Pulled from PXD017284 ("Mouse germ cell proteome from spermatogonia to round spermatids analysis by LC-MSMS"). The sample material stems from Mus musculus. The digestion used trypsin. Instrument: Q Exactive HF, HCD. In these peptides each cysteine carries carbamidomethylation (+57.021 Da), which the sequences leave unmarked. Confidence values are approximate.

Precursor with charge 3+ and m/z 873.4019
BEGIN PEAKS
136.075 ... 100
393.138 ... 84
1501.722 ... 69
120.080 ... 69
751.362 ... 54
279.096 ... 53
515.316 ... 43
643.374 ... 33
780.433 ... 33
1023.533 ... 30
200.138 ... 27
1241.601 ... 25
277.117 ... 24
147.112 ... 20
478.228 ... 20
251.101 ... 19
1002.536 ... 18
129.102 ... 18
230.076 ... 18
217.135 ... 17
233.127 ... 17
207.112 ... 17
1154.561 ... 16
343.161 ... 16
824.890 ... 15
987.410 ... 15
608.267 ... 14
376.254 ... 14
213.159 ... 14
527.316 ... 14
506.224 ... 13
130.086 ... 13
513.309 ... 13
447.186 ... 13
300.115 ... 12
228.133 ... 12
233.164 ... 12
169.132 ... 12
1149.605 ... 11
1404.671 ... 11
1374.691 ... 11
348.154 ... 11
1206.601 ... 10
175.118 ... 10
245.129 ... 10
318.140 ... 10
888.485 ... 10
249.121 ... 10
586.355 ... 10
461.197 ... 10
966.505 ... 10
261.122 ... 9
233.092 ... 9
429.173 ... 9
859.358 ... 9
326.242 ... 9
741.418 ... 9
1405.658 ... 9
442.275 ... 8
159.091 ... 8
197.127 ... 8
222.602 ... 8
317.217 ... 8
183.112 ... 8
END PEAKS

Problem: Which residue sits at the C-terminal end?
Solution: K = lysine.

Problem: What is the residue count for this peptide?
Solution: Peptide length = 23 residues.

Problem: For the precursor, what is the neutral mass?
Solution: 2617.184 Da = 3 × (m/z − 1.00728).

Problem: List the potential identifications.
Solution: YDNLFETSFPYSMGWHGAPTGLK
How sure: 0.99
Also possible: none

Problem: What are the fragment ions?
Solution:
147.112: y1+
317.217: y3+
515.316: y5+
586.355: y6+
643.374: y7+
780.433: y8+
966.505: y9+
1023.533: y10+
1241.601: y12+
1404.671: y13+
1501.722: y14+
751.362: y14++
824.890: y15++
279.096: b2+
393.138: b3+
506.224: b4+
129.102: y1-H2O+
130.086: y1-NH3+
251.101: a2+
478.228: a4+
200.138: int NL-CO
228.133: int NL
230.076: int DN
233.127: int PY-CO
245.129: int FP
249.121: int FE-CO
261.122: int PY
277.117: int FE
343.161: int DNL
348.154: int PYS
120.080: immonium F
136.075: immonium Y
159.091: immonium W

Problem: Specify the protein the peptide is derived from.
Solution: Galactose-1-phosphate uridylyltransferase (Galt, Q03249), residues 286 to 308.

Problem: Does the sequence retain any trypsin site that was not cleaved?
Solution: There are none.

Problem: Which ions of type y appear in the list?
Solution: y1, y3, y5, y6, y7, y8, y9, y10, y12, y13, y14 and y15.

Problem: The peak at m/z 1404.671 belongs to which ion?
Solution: That's y13+ at m/z 1404.671, in other words the last 13 residues (YSMGWHGAPTGLK), charge 1+.